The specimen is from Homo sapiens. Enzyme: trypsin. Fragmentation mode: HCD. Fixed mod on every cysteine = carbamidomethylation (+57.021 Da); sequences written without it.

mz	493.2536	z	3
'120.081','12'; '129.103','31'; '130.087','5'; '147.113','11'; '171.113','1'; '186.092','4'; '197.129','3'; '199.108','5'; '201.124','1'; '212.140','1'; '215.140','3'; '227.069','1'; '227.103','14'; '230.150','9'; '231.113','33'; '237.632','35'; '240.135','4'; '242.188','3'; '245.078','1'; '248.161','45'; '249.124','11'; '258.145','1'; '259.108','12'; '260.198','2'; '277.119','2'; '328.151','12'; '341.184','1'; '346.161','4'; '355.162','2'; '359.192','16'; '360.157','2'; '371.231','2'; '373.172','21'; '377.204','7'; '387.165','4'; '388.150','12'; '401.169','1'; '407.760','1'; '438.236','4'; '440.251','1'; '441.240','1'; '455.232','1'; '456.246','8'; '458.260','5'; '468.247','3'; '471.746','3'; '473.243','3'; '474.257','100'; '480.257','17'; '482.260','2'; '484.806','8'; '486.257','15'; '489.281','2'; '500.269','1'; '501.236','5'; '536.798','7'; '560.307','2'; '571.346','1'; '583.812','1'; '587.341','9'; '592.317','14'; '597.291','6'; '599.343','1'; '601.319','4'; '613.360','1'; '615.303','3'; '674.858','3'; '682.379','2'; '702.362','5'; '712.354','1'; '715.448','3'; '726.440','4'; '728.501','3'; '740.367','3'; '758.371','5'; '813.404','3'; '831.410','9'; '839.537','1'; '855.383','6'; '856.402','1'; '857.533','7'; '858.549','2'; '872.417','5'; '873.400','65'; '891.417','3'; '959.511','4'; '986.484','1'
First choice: EFQ[+0.9840]IKEDIPETK
Est. probability: 99%
Modifications: deamidation on Q3 | Formula: C66H104N14O24 | Mass error: +2.8 ppm | Explained intensity: 79% | Bonds covered: 11 of 11 | Taxon: Homo sapiens | Stretches of unproven order: none
Peaks accounted for: 147.113 y1+, 248.161 y2+, 377.204 y3+, 474.257 y4+, 237.632 y4++, 587.341 y5+, 702.362 y6+, 831.410 y7+, 959.511 y8+, 480.257 y8++, 536.798 y9++, 601.319 y10++, 674.858 y11++, 277.119 b2+, 891.417 b7+, 129.103 y1-H2O+, 130.087 y1-NH3+, 230.150 y2-H2O+, 359.192 y3-H2O+, 456.246 y4-H2O+, 813.404 y7-H2O+, 471.746 y8-NH3++, 592.317 y10-H2O++, 259.108 b2-H2O+, 388.150 b3-H2O+, 501.236 b4-H2O+, 758.371 b6-H2O+, 873.400 b7-H2O+, 986.484 b8-H2O+, 249.124 a2+, 199.108 int(PE-CO), 227.069 int(ED-H2O), 227.103 int(PE), 240.135 int(KE-H2O), 242.188 int(IK), 245.078 int(ED), 258.145 int(KE), 328.151 int(PET), 355.162 int(KED-H2O), 371.231 int(Q[+0.9840]IK), 373.172 int(KED), 486.257 int(IKED), 500.269 int(Q[+0.9840]IKE), 120.081 imm F